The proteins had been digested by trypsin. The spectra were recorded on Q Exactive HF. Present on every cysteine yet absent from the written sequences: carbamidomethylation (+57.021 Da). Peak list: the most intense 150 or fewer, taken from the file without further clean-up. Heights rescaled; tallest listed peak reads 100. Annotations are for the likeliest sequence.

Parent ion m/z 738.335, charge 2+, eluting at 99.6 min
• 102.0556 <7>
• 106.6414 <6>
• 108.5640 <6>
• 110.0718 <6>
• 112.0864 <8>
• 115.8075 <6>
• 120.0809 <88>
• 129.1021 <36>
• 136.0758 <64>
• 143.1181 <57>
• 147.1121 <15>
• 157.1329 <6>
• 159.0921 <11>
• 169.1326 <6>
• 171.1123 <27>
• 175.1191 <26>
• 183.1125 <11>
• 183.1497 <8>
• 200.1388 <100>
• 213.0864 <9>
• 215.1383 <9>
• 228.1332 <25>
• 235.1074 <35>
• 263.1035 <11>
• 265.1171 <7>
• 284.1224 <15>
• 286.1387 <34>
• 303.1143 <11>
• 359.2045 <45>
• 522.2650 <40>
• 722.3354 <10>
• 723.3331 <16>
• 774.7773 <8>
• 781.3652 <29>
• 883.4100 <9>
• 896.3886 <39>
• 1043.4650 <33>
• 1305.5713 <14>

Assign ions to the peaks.
112.0864,imm. R-NH3
120.0809,imm. F
136.0758,imm. Y
143.1181,a_2
171.1123,b_2
175.1191,y_1
235.1074,DF-CO internal
263.1035,DF internal
286.1387,b_3
359.2045,y_3
522.2650,y_4
781.3652,y_6
896.3886,y_7
1043.4650,y_8
1305.5713,y_10

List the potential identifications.
GIDFFDCVYPSR (confidence 0.99)

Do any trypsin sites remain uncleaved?
No, none.

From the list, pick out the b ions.
b2 and b3.

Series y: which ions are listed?
y1, y3, y4, y6, y7, y8 and y10.

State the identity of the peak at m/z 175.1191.
The ion y_1 accounts for m/z 175.1191: the last residue (R), charge 1+.